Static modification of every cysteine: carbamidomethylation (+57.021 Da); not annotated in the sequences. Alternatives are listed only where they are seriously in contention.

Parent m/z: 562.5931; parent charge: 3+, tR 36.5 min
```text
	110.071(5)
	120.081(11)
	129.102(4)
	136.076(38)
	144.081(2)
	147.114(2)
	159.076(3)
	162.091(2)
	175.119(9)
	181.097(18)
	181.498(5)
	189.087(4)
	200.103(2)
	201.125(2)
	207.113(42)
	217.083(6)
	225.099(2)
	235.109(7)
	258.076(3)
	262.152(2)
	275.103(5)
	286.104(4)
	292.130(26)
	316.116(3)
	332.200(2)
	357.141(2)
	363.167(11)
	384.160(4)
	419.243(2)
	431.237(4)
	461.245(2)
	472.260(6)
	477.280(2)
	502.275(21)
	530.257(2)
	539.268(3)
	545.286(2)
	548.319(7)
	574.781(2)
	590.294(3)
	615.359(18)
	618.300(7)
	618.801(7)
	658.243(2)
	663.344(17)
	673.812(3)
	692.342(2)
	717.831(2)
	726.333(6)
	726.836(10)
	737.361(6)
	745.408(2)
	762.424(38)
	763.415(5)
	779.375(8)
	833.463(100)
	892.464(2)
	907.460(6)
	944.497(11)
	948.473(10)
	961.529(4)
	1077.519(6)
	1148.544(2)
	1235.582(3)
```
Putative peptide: SFSESAEDAVDASSKR [confident, 99%]
Formula: C68H108N20O30; Theoretical neutral mass: 1684.7540 Da; Mass error: +2.0 ppm; Matched intensity: 54%; Bond coverage: 11 of 15; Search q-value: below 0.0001; Protein's organism: Toxoplasma gondii; Order not shown by the fragments: S1-F2, S3-E4, S13-K15
Annotated peaks: 120.081 (Imm-F), 159.076 (SA internal), 175.119 (y1), 189.087 (SE-CO internal), 207.113 (a2), 217.083 (SE internal), 235.109 (b2), 316.116 (AED internal), 477.280 (y4), 530.257 (y10-H2O++), 539.268 (y10++), 548.319 (y5), 574.781 (y11++), 618.300 (y12++), 618.801 (y12++ isotope), 663.344 (y6), 673.812 (y13-H2O++), 717.831 (y14-NH3++), 726.333 (y14++), 762.424 (y7), 833.463 (y8), 948.473 (y9), 1077.519 (y10), 1148.544 (y11), 1235.582 (y12)
Likely co-fragmented peptide: YQAFLAQQR (2+), giving 292.130 (b2), 363.167 (b3), 431.237 (y3), 502.275 (y4), 615.359 (y5), 961.529 (y8)

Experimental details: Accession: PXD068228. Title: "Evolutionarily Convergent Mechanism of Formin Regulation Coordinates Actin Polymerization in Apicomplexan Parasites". Sample source (organism): Toxoplasma gondii ME49. For digestion, trypsin was used. Recorded on Orbitrap Eclipse.